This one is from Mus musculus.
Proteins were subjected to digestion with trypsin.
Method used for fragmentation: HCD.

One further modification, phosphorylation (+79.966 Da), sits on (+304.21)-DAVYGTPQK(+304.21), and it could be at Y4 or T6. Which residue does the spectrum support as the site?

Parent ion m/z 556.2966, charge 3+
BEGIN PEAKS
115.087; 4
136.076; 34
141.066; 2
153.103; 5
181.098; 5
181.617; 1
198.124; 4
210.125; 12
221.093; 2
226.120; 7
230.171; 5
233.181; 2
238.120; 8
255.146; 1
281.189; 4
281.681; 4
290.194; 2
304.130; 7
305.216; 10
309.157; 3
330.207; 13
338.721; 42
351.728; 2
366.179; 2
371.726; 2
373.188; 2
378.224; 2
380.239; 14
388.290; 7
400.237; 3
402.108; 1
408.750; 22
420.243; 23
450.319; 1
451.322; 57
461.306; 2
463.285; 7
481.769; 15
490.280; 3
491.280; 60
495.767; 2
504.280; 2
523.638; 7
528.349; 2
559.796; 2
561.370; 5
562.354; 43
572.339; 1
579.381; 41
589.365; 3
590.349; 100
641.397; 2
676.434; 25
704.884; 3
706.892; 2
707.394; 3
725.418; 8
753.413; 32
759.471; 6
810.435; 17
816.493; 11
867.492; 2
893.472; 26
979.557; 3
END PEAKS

Take b4 at 753.413 and b5 at 810.435: this evidence fits T6 and not Y4. With the modification at T6, the peptide reads (+304.21)-DAVYGT(+79.97)PQK(+304.21).

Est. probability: 99%
Fragment assignments:
136.076 immonium Y
198.124 internal PQ-CO
221.093 internal YG
226.120 internal PQ
281.681 y2-NH3(2+)
290.194 y2(2+)
305.216 tag ion
330.207 y3-NH3(2+)
338.721 y3(2+)
380.239 y4-H3PO4(2+)
402.108 internal YGT(+79.97)
408.750 y5-H3PO4(2+)
420.243 b1
451.322 y1
463.285 a2
490.280 y6-H3PO4(2+)
491.280 b2
523.638 parent-H3PO4(3+)
561.370 y2-H2O
562.354 a3
572.339 b3-H2O
579.381 y2
590.349 b3
676.434 y3
725.418 a4
753.413 b4
759.471 y4-H3PO4
810.435 b5
816.493 y5-H3PO4
893.472 b6-H3PO4
979.557 y6-H3PO4